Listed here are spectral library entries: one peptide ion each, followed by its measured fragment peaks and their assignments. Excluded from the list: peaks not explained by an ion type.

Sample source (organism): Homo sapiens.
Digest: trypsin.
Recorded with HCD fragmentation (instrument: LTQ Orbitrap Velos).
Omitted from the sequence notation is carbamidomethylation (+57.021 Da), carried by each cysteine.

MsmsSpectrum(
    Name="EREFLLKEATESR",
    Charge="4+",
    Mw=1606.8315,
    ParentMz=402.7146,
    mz=[788.428, 760.430, 692.318, 675.347, 674.310, 647.350, 563.273, 562.260, 544.249, 534.266, 415.192, 397.182, 391.193, 373.183, 371.227, 286.151, 268.140, 262.150, 245.124, 175.119, 158.092, 120.081, 112.087, 102.055],
    ab=[13, 9, 31, 13, 11, 9, 19, 31, 16, 15, 21, 17, 48, 10, 8, 15, 7, 72, 8, 33, 13, 100, 10, 61],
    annotation=["b6", "a6", "y6", "b5", "y6-18", "a5", "y5", "b4", "b4-18", "a4", "b3", "b3-18", "y3", "y3-18", "int(LKE)", "b2", "b2-18", "y2", "y2-17", "y1", "y1-17", "Imm-F", "Imm-R-17", "a1"]
)
Match probability: 0.99

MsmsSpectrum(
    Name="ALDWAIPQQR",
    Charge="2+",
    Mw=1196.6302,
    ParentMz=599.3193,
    mz=[1013.520, 898.484, 712.407, 641.368, 557.268, 528.286, 511.259, 486.232, 373.148, 302.112, 300.154, 274.117, 258.122, 211.144, 185.127, 175.118, 159.091, 158.092, 157.133, 101.071],
    ab=[14, 13, 34, 24, 6, 100, 11, 4, 11, 10, 15, 9, 7, 3, 19, 11, 24, 4, 31, 5],
    annotation=["y8", "y7", "y6", "y5", "b5", "y4", "y4-17", "b4", "int(DWA)", "int(DW)", "b3", "int(DW-28)", "int(WA)", "int(IP)", "b2", "y1", "Imm-W", "y1-17", "a2", "Imm-Q"]
)
Match probability: 0.99

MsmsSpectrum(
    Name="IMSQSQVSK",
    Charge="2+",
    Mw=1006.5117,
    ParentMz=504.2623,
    mz=[894.431, 763.390, 548.303, 461.266, 431.189, 245.131, 234.144, 217.136, 216.097, 130.086, 129.101, 104.053, 101.071],
    ab=[29, 91, 25, 7, 7, 15, 7, 100, 19, 7, 12, 19, 10],
    annotation=["y8", "y7", "y5", "y4", "int(SQSQ)", "b2", "y2", "a2", "int(SQ)", "y1-17", "y1-18", "Imm-M", "Imm-Q"]
)
Match probability: 0.99